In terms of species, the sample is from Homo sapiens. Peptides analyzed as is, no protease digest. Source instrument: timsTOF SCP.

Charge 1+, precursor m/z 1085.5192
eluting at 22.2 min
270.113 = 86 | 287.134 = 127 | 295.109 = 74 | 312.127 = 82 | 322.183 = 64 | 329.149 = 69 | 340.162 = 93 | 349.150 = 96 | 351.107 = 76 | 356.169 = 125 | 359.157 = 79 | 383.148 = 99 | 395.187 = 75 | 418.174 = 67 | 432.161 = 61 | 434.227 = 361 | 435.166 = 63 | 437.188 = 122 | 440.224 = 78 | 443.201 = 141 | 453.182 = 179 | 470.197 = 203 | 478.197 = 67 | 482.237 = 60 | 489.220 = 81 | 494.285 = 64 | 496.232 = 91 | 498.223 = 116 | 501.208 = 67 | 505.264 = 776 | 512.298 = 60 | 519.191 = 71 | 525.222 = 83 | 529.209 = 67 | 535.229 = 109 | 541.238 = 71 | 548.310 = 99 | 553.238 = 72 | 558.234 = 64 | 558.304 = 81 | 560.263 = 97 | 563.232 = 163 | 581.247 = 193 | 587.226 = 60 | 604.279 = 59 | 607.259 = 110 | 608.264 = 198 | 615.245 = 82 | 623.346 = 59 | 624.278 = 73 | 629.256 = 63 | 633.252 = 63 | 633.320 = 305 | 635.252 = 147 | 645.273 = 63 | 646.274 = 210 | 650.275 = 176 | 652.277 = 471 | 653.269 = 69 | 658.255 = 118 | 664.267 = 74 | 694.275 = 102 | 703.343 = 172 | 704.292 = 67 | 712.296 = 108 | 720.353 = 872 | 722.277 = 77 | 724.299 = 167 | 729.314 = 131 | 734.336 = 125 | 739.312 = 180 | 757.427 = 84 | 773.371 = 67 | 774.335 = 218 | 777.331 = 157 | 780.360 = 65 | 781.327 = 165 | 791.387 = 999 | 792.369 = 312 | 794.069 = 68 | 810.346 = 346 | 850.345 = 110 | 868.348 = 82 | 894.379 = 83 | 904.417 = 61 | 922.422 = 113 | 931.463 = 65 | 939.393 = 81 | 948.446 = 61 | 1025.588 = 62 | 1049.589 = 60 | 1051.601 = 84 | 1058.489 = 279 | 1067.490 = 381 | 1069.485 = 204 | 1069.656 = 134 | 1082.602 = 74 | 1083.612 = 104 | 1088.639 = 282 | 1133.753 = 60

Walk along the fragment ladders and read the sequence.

Precursor m/z 1085.5192 at 1+ works out to 1084.512 Da neutral mass.

We read the y series from the C-terminus, starting from water plus a proton (19.018):
y? 434.227: +415.209 = an unassigned stretch
y? 505.264: +71.037 = A
y? 633.320: +128.056 = Q
y? 720.353: +87.033 = S
y? 791.387: +71.034 = A
y? 922.422: +131.035 = M
Going from the last y ion to the whole peptide (MH+): 163.10 = Y

b ions: N-terminus first, starting mass one proton (1.007):
b2 295.109: +294.102 = tentatively F + M(+15.99), or M + Y, order unknown
b4 453.182: +158.073 = tentatively A + S, or G + T, order unknown
b5 581.247: +128.065 = Q
b6 652.277: +71.030 = A
b7 739.312: +87.035 = S
b8 810.346: +71.034 = A
b9 939.393: +129.047 = E
Difference between MH+ less water and the last b ion: 128.12 = K

The peptide assignment is YMASQASAEK, for which the calculated mass is 1084.486 Da.

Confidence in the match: probable, 90%
Assignments:
mz,ion
791.387,y8
720.353,y7
505.264,y5
652.277,b6
1067.490,precursor-H2O
434.227,y4
810.346,b8
633.320,y6
581.247,b5
739.312,b7
453.182,b4
703.343,y7-NH3
563.232,b5-H2O
635.252,b6-NH3
287.134,int. ASQ
922.422,y9
939.393,b9
359.157,int. ASAE
722.277,b7-NH3
295.109,b2
624.278,a6
553.238,a5
653.269,b6 M+1
773.371,y8-H2O
418.174,int. MASQ
904.417,y9-H2O